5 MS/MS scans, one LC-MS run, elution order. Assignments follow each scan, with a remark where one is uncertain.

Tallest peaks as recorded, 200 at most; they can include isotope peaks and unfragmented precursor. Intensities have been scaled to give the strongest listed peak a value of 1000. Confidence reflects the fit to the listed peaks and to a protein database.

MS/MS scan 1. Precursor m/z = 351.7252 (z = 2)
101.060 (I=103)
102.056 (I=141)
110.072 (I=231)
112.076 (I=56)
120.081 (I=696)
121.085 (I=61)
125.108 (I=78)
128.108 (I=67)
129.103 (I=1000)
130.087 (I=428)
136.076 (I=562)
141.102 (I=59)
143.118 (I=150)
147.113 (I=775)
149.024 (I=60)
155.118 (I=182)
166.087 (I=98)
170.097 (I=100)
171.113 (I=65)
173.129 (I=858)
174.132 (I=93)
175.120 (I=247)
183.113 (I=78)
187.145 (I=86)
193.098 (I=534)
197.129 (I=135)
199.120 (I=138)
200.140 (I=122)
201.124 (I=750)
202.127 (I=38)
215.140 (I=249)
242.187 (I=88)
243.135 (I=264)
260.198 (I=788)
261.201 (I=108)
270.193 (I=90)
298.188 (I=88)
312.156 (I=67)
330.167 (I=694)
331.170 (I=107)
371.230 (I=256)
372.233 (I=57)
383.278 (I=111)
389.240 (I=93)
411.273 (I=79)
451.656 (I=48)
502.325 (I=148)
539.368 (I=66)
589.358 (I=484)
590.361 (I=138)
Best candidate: no confident match
Observed mass: 701.436 Da

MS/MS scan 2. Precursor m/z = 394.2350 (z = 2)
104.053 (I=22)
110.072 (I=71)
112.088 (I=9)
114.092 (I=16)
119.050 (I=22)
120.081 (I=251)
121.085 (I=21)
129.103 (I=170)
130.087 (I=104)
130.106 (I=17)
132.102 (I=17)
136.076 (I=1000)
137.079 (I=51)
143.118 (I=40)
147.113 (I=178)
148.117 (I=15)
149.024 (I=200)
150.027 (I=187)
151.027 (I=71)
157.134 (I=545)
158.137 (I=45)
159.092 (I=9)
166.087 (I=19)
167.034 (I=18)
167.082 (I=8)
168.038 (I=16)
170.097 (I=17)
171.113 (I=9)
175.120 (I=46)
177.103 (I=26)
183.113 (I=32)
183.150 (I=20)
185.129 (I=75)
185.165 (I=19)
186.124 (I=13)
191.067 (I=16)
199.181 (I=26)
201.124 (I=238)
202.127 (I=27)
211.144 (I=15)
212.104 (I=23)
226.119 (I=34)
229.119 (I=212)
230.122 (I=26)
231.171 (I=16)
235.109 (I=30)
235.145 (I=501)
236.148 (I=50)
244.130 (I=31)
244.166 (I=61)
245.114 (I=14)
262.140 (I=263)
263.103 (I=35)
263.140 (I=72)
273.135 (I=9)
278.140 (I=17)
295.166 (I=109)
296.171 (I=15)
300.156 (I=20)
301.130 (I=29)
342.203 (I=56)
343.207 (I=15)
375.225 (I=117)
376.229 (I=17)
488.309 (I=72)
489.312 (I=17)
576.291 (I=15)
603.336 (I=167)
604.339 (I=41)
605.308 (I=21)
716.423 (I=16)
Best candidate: ALDLLDK, probability 95%
Error: +8.5 ppm; Observed mass: 786.455 Da
Peak identities:
y1: 147.11
y2: 262.14
y3: 375.23
y4: 488.31
y5: 603.34
y6: 716.42
b2: 185.13
b3: 300.16
y1-H2O: 129.10
y1-NH3: 130.09
y2-H2O: 244.13
y2-NH3: 245.11
a2: 157.13
internal LDL: 342.20
y1-H2O M+1: 130.11
y1 M+1: 148.12
a2 M+1: 158.14
internal LDL M+1: 343.21
y3 M+1: 376.23
y4 M+1: 489.31
y5 M+1: 604.34

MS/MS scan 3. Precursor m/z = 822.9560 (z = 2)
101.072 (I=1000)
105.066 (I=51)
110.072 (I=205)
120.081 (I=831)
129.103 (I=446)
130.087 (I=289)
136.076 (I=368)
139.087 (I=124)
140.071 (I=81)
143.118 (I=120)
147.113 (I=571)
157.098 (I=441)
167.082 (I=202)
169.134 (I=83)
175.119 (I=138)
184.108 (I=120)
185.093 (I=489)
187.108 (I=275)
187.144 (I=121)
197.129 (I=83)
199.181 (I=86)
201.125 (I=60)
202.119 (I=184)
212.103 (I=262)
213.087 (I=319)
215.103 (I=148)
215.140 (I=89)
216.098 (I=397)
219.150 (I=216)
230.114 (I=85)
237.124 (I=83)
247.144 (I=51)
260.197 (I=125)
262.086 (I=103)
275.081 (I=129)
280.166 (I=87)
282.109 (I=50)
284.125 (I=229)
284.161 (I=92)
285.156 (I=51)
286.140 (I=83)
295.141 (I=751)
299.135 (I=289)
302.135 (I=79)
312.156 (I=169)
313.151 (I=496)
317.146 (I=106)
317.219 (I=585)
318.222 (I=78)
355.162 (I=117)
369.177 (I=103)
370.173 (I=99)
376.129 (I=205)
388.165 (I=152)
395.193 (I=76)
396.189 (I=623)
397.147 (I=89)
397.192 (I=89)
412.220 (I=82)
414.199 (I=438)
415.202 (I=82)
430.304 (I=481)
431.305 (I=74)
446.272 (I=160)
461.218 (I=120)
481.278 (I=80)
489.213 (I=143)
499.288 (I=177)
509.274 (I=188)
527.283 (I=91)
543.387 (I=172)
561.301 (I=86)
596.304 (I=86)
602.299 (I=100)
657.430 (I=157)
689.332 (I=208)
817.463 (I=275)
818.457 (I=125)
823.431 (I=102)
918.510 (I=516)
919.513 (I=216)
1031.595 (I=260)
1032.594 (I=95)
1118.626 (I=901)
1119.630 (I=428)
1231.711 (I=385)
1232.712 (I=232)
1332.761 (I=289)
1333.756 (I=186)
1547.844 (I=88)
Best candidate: unassigned
Observed mass: 1643.897 Da

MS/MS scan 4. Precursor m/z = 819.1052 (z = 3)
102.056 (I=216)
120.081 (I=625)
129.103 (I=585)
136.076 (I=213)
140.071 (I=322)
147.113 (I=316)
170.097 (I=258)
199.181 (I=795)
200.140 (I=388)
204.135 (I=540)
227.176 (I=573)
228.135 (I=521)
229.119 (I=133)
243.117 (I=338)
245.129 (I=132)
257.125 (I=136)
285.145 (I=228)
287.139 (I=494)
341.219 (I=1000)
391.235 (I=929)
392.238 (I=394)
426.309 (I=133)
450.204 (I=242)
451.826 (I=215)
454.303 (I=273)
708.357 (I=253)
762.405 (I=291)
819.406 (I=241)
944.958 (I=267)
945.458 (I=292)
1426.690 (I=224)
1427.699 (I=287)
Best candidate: LLNLIVESFPSYRDVTQFEGK, probability 90%
Error: +5.8 ppm; Observed mass: 2454.294 Da
Peak identities:
y1: 147.11
y2: 204.14
y12: 1426.69
y16++: 944.96
b2: 227.18
b3: 341.22
b4: 454.30
y1-H2O: 129.10
a2: 199.18
a4: 426.31
internal LN-CO: 200.14
internal LN: 228.14
internal VE: 229.12
internal FP: 245.13
Imm-E: 102.06
Imm-F: 120.08
Imm-Y: 136.08
y16++ M+1: 945.46
y12 M+1: 1427.70

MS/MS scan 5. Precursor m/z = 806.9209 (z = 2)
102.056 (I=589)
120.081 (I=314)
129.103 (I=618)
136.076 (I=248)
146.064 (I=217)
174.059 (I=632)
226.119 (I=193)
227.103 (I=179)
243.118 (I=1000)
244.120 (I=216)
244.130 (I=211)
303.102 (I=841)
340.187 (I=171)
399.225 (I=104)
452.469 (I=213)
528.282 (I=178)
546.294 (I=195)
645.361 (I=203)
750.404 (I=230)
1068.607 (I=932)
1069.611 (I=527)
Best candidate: [+42.0106]-MELEPELLLQEAR, probability 30%
Observed mass: 1611.827 Da
Peak identities:
y9: 1068.61
b1: 174.06
b2: 303.10
a1: 146.06
internal LEP: 340.19
Imm-E: 102.06
y9 M+1: 1069.61

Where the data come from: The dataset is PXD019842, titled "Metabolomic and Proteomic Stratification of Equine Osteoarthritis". This one is from Equus caballus. Recorded for this sample: material: synovial fluid; extract: ProteoMiner depleted. The peptides come from proteins digested with trypsin. Mass spectrometer used: Q Exactive.